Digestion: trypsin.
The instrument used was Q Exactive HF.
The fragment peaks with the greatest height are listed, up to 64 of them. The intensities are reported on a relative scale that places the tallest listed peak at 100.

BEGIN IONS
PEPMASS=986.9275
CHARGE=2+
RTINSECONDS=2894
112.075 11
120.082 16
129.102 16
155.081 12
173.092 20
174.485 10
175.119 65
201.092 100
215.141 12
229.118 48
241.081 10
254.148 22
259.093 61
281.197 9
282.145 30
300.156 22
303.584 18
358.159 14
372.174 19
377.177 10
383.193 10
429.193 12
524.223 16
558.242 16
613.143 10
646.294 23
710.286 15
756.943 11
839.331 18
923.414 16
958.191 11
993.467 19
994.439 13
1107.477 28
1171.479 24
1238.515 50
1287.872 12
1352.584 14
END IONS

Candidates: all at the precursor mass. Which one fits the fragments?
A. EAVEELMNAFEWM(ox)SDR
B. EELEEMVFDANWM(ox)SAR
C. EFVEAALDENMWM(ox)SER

Best fit: A

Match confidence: almost certain, 98%
Fragment matches:
175.12	y1
377.18	y3
524.22	y4
710.29	y5
839.33	y6
1171.48	y9
300.16	b3
429.19	b4
558.24	b5
646.29	y5-CH4SO
1107.48	y9-CH4SO
1238.52	y10-CH4SO
282.15	b3-H2O
173.09	a2
358.16	VEE internal
372.17	EEL internal
120.08	immonium F